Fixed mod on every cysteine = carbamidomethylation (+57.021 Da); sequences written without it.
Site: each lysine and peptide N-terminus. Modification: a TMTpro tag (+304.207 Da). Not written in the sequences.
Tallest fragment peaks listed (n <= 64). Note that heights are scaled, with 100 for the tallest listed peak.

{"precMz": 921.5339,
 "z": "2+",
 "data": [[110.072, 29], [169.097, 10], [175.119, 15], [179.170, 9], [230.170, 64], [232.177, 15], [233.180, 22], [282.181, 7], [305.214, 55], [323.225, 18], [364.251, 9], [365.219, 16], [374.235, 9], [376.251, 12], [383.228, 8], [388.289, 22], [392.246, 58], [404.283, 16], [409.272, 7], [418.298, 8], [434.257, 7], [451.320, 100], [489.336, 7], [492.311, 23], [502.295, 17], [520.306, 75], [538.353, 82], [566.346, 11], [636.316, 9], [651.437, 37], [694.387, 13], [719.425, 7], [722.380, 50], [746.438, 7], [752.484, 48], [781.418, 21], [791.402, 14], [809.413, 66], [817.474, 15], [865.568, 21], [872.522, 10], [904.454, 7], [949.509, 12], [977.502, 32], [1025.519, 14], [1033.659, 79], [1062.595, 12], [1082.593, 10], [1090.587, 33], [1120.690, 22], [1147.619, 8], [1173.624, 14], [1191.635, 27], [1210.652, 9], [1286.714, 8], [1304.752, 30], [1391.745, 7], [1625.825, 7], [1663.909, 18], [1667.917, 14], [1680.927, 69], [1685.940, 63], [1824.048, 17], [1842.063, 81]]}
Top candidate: SQW[+15.9949]SPALTISK (90%)
Mods: oxidation on W3
Mass error: -0.6 ppm
Cleavages seen: 9 of 10
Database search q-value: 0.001
Observed mass: 1841.053 Da
Ions assigned:
  451.320 y1+ +K
  538.353 y2+ +S
  651.437 y3+ +I
  752.484 y4+ +T
  865.568 y5+ +L
  1033.659 y7+ +PA
  1120.690 y8+ +S
  392.246 b1+ +S
  520.306 b2+ +Q
  722.380 b3+ +W[+15.9949]
  809.413 b4+ +S
  977.502 b6+ +PA
  1090.587 b7+ +L
  1191.635 b8+ +T
  1391.745 b10+ +IS
  1304.752 y9-H2O+
  502.295 b2-H2O+
  791.402 b4-H2O+
  1173.624 b8-H2O+
  1286.714 b9-H2O+
  364.251 a1+
  492.311 a2+
  694.387 a3+
  781.418 a4+
  949.509 a6+
  1062.595 a7+
  1842.063 prec+
  169.097 int PA
  282.181 int PAL
  383.228 int PALT
  305.214 cleaved tag

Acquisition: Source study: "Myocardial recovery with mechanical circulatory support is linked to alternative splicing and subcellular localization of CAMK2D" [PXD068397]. The sample material stems from Homo sapiens. Digest: trypsin. Mass spectrometer: Q Exactive HF-X. Multiply charged fragments may be listed at their singly charged m/z, since the data were charge-deconvoluted.